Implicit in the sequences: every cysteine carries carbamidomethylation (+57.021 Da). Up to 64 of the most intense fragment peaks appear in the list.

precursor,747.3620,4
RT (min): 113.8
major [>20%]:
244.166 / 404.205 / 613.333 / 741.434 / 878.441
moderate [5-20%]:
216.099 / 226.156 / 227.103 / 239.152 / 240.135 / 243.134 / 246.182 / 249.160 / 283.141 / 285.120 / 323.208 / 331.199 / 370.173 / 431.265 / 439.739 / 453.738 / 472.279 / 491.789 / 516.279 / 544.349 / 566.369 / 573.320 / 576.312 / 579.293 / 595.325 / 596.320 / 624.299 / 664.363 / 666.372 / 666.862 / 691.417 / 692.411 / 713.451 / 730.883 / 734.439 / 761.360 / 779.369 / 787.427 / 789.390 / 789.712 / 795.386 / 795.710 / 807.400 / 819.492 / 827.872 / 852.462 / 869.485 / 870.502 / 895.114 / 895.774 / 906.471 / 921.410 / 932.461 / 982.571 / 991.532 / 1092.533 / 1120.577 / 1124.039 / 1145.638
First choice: no reliable match
Observed mass: 2985.419 Da

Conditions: For digestion, trypsin was used. Acquisition details: instrument Q Exactive HF, fragmentation HCD.